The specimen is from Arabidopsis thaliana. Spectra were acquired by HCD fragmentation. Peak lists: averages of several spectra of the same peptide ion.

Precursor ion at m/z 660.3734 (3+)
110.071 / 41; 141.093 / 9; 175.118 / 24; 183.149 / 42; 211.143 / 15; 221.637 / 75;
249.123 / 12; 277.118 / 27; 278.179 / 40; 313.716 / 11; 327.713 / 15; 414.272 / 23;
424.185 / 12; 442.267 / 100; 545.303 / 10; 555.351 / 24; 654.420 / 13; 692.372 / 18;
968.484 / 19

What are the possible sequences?
1. (+304.21)-HLVFPIFEFLQER - almost certain

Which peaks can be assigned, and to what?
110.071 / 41 immonium H; 141.093 / 9 ?; 175.118 / 24 y1; 183.149 / 42 internal-PI-28; 211.143 / 15 internal-PI; 221.637 / 75 b1^2;
249.123 / 12 internal-FE-28; 277.118 / 27 internal-FE; 278.179 / 40 b2^2; 313.716 / 11 ?; 327.713 / 15 b3^2; 414.272 / 23 a1;
424.185 / 12 internal-FEF; 442.267 / 100 b1; 545.303 / 10 y4; 555.351 / 24 b2; 654.420 / 13 b3; 692.372 / 18 y5;
968.484 / 19 y7

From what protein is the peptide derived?
Eukaryotic translation initiation factor 3 subunit E (TIF3E1, Q9C5Z3), residues 21 to 33.

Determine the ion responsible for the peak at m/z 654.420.
For m/z 654.420, the assignment is b3: the first 3 residues (HLV), charge 1+.

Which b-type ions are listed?
b1, b2 and b3.

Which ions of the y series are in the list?
y1, y4, y5 and y7.